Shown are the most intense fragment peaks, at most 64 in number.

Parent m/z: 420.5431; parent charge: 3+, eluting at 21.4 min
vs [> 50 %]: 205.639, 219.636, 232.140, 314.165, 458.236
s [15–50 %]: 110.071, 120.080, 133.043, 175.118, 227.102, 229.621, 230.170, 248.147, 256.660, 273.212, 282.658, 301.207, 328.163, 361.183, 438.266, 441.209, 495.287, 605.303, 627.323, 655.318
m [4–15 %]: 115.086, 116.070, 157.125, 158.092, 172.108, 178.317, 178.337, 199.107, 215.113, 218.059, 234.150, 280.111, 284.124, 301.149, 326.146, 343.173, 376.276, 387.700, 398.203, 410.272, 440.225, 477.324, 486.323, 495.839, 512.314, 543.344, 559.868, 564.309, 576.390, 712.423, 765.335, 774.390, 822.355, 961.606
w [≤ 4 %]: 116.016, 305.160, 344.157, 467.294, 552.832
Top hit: [TMT6plex]-AHGC[Carbamidomethyl]FPEGR (high, 99%)
Modified residues: a TMT 6/10/11-plex tag on the N-terminus and carbamidomethylation on C4
Chemical formula: C51[13C]4H83N16[15N]O15S
Calculated mass: 1258.6080 Da
Precursor mass error: -0.4 ppm
Share of listed intensity explained: 66%
Backbone bonds with an ion: 8 of 8
Organism: Homo sapiens
Explained peaks: 110.07 is Imm-H, 120.08 is Imm-F, 133.04 is Imm-C(cam), 158.09 is y1-NH3, 175.12 is y1, 199.11 is PE-CO internal, 215.11 is y2-NH3, 218.06 is GC[Carbamidomethyl] internal, 219.64 is b2(2+), 227.10 is PE internal, 229.62 is y4(2+), 230.17 is cleaved tag, 232.14 is y2, 248.15 is b3(2+), 273.21 is a1, 284.12 is PEG internal, 301.21 is b1, 328.16 is b4(2+), 343.17 is y3-H2O, 344.16 is y3-NH3, 361.18 is y3, 410.27 is a2, 438.27 is b2, 440.23 is y4-H2O, 441.21 is y4-NH3, 458.24 is y4, 467.29 is a3, 495.29 is b3, 605.30 is y5, 627.32 is a4, 655.32 is b4, 765.34 is y6, 822.36 is y7

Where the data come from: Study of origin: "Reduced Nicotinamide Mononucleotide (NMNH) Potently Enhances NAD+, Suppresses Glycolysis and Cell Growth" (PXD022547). Sample source (organism): Homo sapiens. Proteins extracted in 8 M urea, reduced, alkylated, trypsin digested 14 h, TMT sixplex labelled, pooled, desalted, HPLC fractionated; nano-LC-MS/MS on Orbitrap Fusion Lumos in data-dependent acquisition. The sample: material: cultured cells. The protease used was trypsin. Instrument = Orbitrap Fusion Lumos; fragmentation = HCD.